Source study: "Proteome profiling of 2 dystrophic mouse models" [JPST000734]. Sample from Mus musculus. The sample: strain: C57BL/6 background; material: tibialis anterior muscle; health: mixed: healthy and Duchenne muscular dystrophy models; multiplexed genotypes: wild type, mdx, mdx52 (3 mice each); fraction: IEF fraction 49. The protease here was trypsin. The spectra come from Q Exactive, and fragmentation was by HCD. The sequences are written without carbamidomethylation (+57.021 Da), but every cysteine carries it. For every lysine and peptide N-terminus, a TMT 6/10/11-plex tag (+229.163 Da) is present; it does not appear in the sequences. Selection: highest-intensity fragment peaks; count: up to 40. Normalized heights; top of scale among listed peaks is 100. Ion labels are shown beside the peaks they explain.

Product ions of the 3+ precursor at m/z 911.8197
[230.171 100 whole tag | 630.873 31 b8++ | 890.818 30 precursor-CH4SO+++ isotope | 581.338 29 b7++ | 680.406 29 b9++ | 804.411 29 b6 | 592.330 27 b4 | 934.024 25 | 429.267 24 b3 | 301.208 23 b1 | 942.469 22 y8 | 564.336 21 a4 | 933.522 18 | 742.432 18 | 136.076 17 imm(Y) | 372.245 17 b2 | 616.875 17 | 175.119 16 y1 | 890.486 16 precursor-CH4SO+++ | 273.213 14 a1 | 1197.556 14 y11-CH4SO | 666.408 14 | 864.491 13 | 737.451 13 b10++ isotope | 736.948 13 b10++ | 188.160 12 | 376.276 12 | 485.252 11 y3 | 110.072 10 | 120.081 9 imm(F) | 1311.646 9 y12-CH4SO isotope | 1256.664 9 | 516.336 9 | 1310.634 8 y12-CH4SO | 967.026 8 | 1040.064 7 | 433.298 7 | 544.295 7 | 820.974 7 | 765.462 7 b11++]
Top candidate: AAGYPDKVVIGM[+15.9949]DVAASEFYR (confidence 0.99)
Molecular formula: C118[13C]8H195N27[15N]2O36S | Theoretical neutral mass: 2732.4249 Da | Error: +4.5 ppm | Cleavages seen: 13 of 20 | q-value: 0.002 | Source protein: Beta-enolase (Eno3, P21550) | Location: 233-253 | Measured neutral mass: 2732.437 Da | Cleavage: one end was not made by the enzyme | Order not fixed by the main ion series: P5-D6, M12-D13, V14-E18, F19-Y20